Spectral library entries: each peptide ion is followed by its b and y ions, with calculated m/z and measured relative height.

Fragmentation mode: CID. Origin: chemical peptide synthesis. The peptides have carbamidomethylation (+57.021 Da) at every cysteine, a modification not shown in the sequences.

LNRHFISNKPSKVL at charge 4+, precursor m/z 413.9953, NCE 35
pk 132.102 0.020 y1
pk 228.134 0.020 b2
pk 231.170 0.020 y2
pk 261.151 0.120 b4++
pk 262.501 0.010 y7+++
pk 272.179 0.260 y5++
pk 328.179 0.020 b8+++
pk 334.685 0.130 b5++
pk 336.226 0.020 y6++
pk 359.265 0.160 y3
pk 370.877 0.030 b9+++
pk 378.229 0.130 y10+++
pk 384.235 0.040 b3
pk 391.227 0.150 b6++
pk 393.248 0.330 y7++
pk 403.228 0.340 b10+++
pk 423.915 0.020 y11+++
pk 432.239 0.010 b11+++
pk 434.743 0.070 b7++
pk 436.764 0.150 y8++
pk 446.297 0.050 y4
pk 474.937 0.170 b12+++
pk 475.949 0.100 y12+++
pk 491.764 0.130 b8++
pk 493.306 0.200 y9++
pk 507.960 0.740 b13+++
pk 513.963 1.000 y13+++
pk 521.294 0.160 b4
pk 543.350 0.330 y5
pk 555.812 0.160 b9++
pk 566.840 0.120 y10++
pk 604.338 0.010 b10++
pk 668.363 0.050 b5
pk 711.902 0.010 b12++
pk 781.447 0.040 b6
pk 872.520 0.010 y8

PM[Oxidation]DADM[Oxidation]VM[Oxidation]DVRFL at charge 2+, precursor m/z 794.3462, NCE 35
pk 245.095 0.040 b2
pk 279.170 0.020 y2
pk 360.122 0.080 b3
pk 431.159 0.070 b4
pk 435.271 0.340 y3
pk 534.340 1.000 y4
pk 546.186 0.300 b5
pk 614.789 0.020 y10++
pk 649.367 0.180 y5
pk 655.265 0.310 b11++
pk 693.222 0.030 b6
pk 728.799 0.210 b12++
pk 745.820 0.050 y12++
pk 796.402 0.020 y6
pk 895.471 0.090 y7
pk 939.326 0.050 b8
pk 1042.506 0.330 y8
pk 1054.353 0.540 b9
pk 1153.421 0.110 b10
pk 1157.533 0.140 y9
pk 1228.570 0.090 y10
pk 1343.597 0.150 y11

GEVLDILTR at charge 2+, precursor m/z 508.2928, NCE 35
pk 175.119 0.070 y1
pk 187.071 0.240 b2
pk 276.167 0.550 y2
pk 286.140 0.490 b3
pk 309.184 0.020 y5++
pk 365.727 0.040 y6++
pk 389.251 0.450 y3
pk 399.224 0.410 b4
pk 415.261 0.540 y7++
pk 479.782 0.160 y8++
pk 502.335 0.230 y4
pk 514.251 0.020 b5
pk 617.362 1.000 y5
pk 627.335 0.350 b6
pk 730.446 0.950 y6
pk 740.419 0.520 b7
pk 829.514 0.510 y7
pk 841.467 0.130 b8

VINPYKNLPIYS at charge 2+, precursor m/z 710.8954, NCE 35
pk 213.160 0.030 b2
pk 269.113 0.230 y2
pk 327.203 0.160 b3
pk 358.211 0.020 b6++
pk 424.255 0.010 b4
pk 471.774 0.020 b8++
pk 479.250 0.470 y4
pk 499.271 0.010 y8++
pk 520.300 0.160 b9++
pk 547.798 0.070 y9++
pk 576.842 0.250 b10++
pk 587.319 0.060 b5
pk 592.334 0.070 y5
pk 604.819 0.690 y10++
pk 658.374 1.000 b11++
pk 661.361 0.050 y11++
pk 715.414 0.010 b6
pk 829.457 0.030 b7
pk 834.472 0.040 y7
pk 942.541 0.700 b8
pk 997.535 0.020 y8
pk 1039.594 0.020 b9
pk 1094.588 0.480 y9
pk 1152.678 0.600 b10
pk 1208.631 0.160 y10

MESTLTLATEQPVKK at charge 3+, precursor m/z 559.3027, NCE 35
pk 261.090 0.080 b2
pk 471.329 0.020 y4
pk 614.369 0.030 y11++
pk 664.893 0.060 y12++
pk 708.409 1.000 y13++
pk 765.398 0.020 b14++
pk 772.930 0.440 y14++
pk 829.478 0.010 y7
pk 900.515 0.010 y8

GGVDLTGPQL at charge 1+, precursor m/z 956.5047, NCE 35
pk 329.146 0.030 b4
pk 357.213 0.810 y3
pk 414.235 0.820 y4
pk 442.230 0.040 b5
pk 515.282 1.000 y5
pk 543.277 0.240 b6
pk 600.299 0.340 b7
pk 628.366 0.380 y6
pk 697.352 0.080 b8
pk 743.393 0.200 y7
pk 825.410 0.660 b9
pk 842.462 0.090 y8

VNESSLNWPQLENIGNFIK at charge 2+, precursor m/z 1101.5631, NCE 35
pk 407.265 0.010 y3
pk 521.308 0.010 y4
pk 578.330 0.100 y5
pk 630.309 0.020 b6
pk 691.414 0.050 y6
pk 744.352 0.060 b7
pk 805.457 0.110 y7
pk 843.454 0.010 y14++
pk 886.970 0.020 y15++
pk 930.432 0.250 b8
pk 934.499 0.090 y8
pk 995.007 0.030 y17++
pk 1027.484 0.010 b9
pk 1047.583 0.050 y9
pk 1155.543 0.010 b10
pk 1175.642 0.020 y10
pk 1268.627 0.030 b11
pk 1272.695 1.000 y11
pk 1397.670 0.040 b12
pk 1458.774 0.210 y12
pk 1511.713 0.020 b13
pk 1572.817 0.120 y13
pk 1624.797 0.060 b14
pk 1685.901 0.030 y14
pk 1772.933 0.020 y15

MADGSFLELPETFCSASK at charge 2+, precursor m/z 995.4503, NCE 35
pk 552.245 0.030 y5
pk 609.234 0.020 b6
pk 699.313 0.030 y6
pk 722.318 0.040 b7
pk 800.361 0.040 y7
pk 851.360 0.110 b8
pk 894.411 0.020 y16++
pk 929.403 0.030 y8
pk 964.444 0.290 b9
pk 1026.456 1.000 y9
pk 1139.540 0.400 y10
pk 1190.540 0.020 b11
pk 1268.583 0.260 y11
pk 1291.588 0.010 b12
pk 1381.667 0.120 y12
pk 1438.656 0.010 b13
pk 1528.735 0.050 y13

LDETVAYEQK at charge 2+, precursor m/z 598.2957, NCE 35
pk 229.118 0.120 b2
pk 275.171 0.040 y2
pk 358.161 0.090 b3
pk 369.195 0.010 y6++
pk 404.214 0.160 y3
pk 459.209 0.110 b4
pk 484.240 0.070 y8++
pk 558.277 0.340 b5
pk 567.277 0.430 y4
pk 629.314 0.160 b6
pk 638.314 1.000 y5
pk 737.383 0.310 y6
pk 792.377 0.110 b7
pk 838.430 0.240 y7
pk 921.420 0.050 b8
pk 967.473 0.300 y8
pk 1049.479 0.060 b9
pk 1082.500 0.050 y9